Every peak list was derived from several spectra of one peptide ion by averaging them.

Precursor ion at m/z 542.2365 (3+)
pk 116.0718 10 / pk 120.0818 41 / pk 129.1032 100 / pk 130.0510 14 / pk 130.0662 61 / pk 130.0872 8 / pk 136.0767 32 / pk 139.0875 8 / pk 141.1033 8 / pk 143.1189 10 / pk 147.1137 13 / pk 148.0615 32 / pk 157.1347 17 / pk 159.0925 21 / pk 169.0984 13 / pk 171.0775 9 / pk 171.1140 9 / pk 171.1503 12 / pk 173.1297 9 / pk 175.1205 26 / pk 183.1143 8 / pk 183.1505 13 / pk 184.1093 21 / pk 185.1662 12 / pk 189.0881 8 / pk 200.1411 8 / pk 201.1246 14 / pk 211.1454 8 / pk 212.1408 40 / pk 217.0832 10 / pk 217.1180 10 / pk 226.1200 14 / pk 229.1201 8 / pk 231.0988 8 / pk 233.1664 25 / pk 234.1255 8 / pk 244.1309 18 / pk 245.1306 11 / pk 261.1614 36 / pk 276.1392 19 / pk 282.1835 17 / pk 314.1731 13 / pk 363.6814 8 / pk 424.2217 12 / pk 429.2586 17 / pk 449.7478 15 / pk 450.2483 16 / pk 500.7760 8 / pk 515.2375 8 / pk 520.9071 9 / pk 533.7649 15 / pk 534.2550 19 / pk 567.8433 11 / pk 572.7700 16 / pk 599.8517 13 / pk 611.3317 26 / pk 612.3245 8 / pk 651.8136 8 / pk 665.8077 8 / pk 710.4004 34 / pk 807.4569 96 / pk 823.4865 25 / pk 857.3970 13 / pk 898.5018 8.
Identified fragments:
  148.06 y1 +E
  217.08 b2 +TD
  572.77 b10++
  665.81 b11++ +W
  130.05 y1-H2O
  231.10 y2-CH4SO
  189.09 a2
  520.91 precursor-CH4SO+++
  120.08 imm F
  159.09 imm W
Top candidate: TDKEGVFHTEWM[+15.9949]E
Conf.: highly likely, 90%
PTMs: oxidation on M12; Formula: C71H101N17O25S; Backbone bonds with an ion: 4 of 12; Order not shown by the fragments: T1-D2, K3-E10

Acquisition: The sample was taken from Escherichia coli. Fragmentation method: HCD.